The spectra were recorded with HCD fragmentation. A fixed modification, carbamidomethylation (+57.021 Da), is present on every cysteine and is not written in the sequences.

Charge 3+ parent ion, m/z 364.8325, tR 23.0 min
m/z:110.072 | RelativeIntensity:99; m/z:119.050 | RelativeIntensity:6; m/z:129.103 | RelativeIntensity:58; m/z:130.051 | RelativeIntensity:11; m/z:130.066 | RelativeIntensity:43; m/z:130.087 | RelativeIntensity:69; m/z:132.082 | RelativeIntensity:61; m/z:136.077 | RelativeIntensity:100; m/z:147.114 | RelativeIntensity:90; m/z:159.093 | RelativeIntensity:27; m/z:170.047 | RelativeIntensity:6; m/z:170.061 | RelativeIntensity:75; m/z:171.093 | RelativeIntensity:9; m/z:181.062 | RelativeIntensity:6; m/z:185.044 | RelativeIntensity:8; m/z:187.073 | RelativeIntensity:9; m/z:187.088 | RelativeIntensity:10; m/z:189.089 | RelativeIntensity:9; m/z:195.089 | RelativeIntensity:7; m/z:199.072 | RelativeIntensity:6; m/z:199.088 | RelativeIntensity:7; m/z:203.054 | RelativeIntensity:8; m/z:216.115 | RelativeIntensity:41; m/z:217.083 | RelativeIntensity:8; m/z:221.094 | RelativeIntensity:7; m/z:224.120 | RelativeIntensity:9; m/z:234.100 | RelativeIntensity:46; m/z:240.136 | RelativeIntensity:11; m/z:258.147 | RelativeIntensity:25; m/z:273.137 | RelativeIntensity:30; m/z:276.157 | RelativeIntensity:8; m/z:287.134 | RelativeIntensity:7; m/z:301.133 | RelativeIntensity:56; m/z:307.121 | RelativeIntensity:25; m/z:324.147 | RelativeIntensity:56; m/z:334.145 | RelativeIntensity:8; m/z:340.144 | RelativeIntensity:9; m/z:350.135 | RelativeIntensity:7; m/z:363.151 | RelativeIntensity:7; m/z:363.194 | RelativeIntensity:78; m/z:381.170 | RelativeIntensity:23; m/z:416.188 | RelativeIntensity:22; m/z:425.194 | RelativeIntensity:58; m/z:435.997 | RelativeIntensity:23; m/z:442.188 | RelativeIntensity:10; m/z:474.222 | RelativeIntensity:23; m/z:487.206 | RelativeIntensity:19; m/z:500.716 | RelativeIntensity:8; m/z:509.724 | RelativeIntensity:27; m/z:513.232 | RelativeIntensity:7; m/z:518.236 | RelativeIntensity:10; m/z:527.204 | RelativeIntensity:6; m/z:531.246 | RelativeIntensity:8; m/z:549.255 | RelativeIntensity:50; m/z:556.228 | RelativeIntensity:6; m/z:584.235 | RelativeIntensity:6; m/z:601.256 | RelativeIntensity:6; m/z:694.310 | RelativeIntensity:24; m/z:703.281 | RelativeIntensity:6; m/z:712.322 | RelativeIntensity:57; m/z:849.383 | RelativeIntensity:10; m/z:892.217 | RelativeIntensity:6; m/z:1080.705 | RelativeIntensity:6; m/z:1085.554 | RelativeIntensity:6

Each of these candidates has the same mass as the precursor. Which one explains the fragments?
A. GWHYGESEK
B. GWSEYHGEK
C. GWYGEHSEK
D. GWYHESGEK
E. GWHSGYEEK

Answer: A, GWHYGESEK.

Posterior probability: 99%
Annotation: 110.072 imm. H; 129.103 y1-18; 130.087 y1-17; 136.077 imm. Y; 147.114 y1; 159.093 imm. W; 187.073 internal-GE; 189.089 internal-ES-28; 199.072 internal-ES-18; 216.115 a2; 217.083 internal-ES; 221.094 internal-YG; 258.147 y2-18; 276.157 y2; 301.133 b5(2+); 324.147 internal-WH; 350.135 internal-YGE; 363.194 y3; 381.170 b3; 416.188 y7-18(2+); 425.194 y7(2+); 474.222 y4-18; 509.724 y8-17(2+); 518.236 y8(2+); 531.246 y5-18; 549.255 y5; 601.256 b5; 694.310 y6-18; 712.322 y6; 849.383 y7